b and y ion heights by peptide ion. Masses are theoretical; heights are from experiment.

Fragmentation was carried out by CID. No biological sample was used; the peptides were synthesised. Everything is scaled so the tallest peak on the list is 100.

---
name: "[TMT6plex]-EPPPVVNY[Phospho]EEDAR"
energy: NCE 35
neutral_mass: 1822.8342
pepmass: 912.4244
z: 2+
moz: [359.213, 361.183, 456.266, 490.226, 553.318, 587.742, 619.268, 636.269, 684.795, 733.322, 749.440, 848.508, 862.298, 962.551, 976.341, 1075.409, 1174.478, 1205.581, 1271.530, 1334.623, 1368.583, 1463.666, 1465.636, 1578.693, 1649.730]
intensity: [79, 4, 5, 6, 1, 1, 2, 4, 13, 100, 8, 9, 5, 2, 10, 15, 3, 1, 12, 3, 29, 2, 94, 19, 4]
label: ["b1", "y3", "b2", "y4", "b3", "y9^2", "y5", "y10^2", "y11^2", "y12^2", "b5", "b6", "y6", "b7", "y7", "y8", "y9", "b8", "y10", "b9", "y11", "b10", "y12", "b11", "b12"]

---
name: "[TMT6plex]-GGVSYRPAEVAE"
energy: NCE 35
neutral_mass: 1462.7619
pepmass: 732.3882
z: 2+
moz: [219.098, 287.192, 318.166, 344.213, 425.243, 443.282, 467.735, 473.769, 509.288, 518.246, 530.314, 560.785, 573.809, 615.298, 623.343, 658.862, 693.377, 771.400, 849.478, 934.463, 1017.568, 1021.495, 1120.563, 1146.610, 1177.585, 1245.679, 1316.716]
intensity: [2, 4, 1, 7, 17, 14, 2, 3, 8, 3, 14, 2, 100, 23, 51, 74, 12, 5, 18, 6, 1, 18, 3, 5, 7, 3, 1]
label: ["y2", "b1", "y3", "b2", "b6^2", "b3", "y8^2", "b7^2", "b8^2", "y5", "b4", "y10^2", "b9^2", "y6", "b10^2", "b11^2", "b5", "y7", "b6", "y8", "b8", "y9", "y10", "b9", "y11", "b10", "b11"]

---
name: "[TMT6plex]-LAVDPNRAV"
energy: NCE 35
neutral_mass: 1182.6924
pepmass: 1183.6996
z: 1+
moz: [414.291, 513.360, 556.320, 628.387, 995.584, 1066.621]
intensity: [1, 1, 100, 13, 6, 5]
label: ["b2", "b3", "y5", "b4", "b7", "b8"]

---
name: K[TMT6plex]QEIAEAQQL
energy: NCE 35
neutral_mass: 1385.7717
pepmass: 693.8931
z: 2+
moz: [260.160, 388.219, 400.247, 459.256, 464.769, 486.324, 500.287, 564.317, 588.299, 615.366, 628.346, 659.336, 728.450, 772.420, 799.488, 901.463, 928.530, 999.567, 1127.626]
intensity: [6, 4, 2, 5, 4, 6, 16, 30, 6, 8, 100, 9, 16, 3, 17, 2, 22, 23, 24]
label: ["y2", "y3", "b5^2", "y4", "b6^2", "b2", "b7^2", "b8^2", "y5", "b3", "b9^2", "y6", "b4", "y7", "b5", "y8", "b6", "b7", "b8"]

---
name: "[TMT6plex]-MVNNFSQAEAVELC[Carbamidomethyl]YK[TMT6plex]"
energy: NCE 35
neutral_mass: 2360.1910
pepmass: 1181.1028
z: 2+
moz: [361.211, 376.276, 460.279, 539.339, 574.322, 656.344, 688.365, 699.370, 812.454, 835.433, 837.424, 894.445, 922.465, 941.496, 951.467, 1040.565, 1050.524, 1111.602, 1121.561, 1240.645, 1250.604, 1311.682, 1321.641, 1420.709, 1439.740, 1526.772, 1549.752, 1662.836, 1673.841, 1787.884, 1822.867, 1901.927, 1985.930]
intensity: [16, 24, 22, 30, 26, 2, 39, 67, 84, 60, 2, 5, 39, 100, 2, 56, 56, 87, 47, 50, 69, 64, 59, 60, 23, 58, 52, 23, 23, 16, 13, 24, 12]
label: ["b1", "y1", "b2", "y2", "b3", "y9^2", "b4", "y3", "y4", "b5", "y12^2", "y13^2", "b6", "y5", "y14^2", "y6", "b7", "y7", "b8", "y8", "b9", "y9", "b10", "b11", "y10", "y11", "b12", "b13", "y12", "y13", "b14", "y14", "b15"]